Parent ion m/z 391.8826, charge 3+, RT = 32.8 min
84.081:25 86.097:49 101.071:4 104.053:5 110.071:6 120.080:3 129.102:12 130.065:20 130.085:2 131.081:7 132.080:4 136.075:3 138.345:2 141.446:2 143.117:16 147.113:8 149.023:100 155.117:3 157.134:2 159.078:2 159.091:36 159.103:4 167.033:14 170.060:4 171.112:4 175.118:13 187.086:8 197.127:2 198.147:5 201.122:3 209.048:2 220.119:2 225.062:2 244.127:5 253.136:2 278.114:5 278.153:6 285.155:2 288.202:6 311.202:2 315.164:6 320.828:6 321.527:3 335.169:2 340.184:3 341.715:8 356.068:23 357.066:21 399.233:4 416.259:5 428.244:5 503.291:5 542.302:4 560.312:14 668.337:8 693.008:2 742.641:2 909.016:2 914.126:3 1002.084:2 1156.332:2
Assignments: 84.081: K-NH3 immonium, 86.097: L/I immonium, 101.071: Q immonium, 159.091: W immonium, 175.118: y1, 244.127: b2, 288.202: y2, 340.184: b3-NH3, 399.233: y3-NH3, 416.259: y3, 428.244: b4, 503.291: y4, 542.302: y5-H2O, 560.312: y5
ID: KDIAWGSQIR, probability 99%
Calculated mass: 1172.6302 Da; Backbone bonds with an ion: 7 of 9; From protein: Peptide chain release factor 2 (prfB, A0A0K2GCL6); Residues: 311-320; Species: Nitrospira moscoviensis; Precursor neutral mass: 1172.626 Da; Order not shown by the fragments: K1-D2, I3-A4

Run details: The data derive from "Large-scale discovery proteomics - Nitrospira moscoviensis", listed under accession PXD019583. The biological material was derived from Nitrospira moscoviensis. Conditions of this sample: run type: fraction series; strain: M-1; genome: NZ_CP011801.1; material: cells; medium: NOB mineral salts medium with nitrite; setting: membrane bioreactor, steady state; extract: soluble protein fraction, high pH reversed-phase fractionated; fraction: high pH fraction 5. The enzyme used for digestion was trypsin. Acquisition was done on Q Exactive.